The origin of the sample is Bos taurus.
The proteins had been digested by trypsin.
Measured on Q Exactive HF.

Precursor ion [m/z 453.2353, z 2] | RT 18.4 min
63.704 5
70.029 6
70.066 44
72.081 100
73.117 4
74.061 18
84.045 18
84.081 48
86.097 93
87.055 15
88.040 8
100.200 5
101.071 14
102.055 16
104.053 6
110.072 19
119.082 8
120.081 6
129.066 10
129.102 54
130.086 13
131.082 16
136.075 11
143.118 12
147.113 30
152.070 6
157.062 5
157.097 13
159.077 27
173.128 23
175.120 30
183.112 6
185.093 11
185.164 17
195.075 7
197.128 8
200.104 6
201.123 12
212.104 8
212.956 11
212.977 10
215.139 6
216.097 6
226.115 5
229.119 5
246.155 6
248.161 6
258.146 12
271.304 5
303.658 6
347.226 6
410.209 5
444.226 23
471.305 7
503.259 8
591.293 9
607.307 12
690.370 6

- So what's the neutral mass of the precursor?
  (m/z − 1.00728) × 2 = 904.456 Da.

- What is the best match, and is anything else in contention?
  #1 QSVEDVTK - high

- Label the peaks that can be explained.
  147.113 y1 | 248.161 y2 | 347.226 y3 | 591.293 y5 | 690.370 y6 | 216.097 b2 | 129.102 y1-H2O | 130.086 y1-NH3 | 101.071 a1 | 444.226 parent-H2O 2+ | 72.081 immonium V | 74.061 immonium T | 84.045 immonium E-H2O | 84.081 immonium K-NH3 | 88.040 immonium D | 102.055 immonium E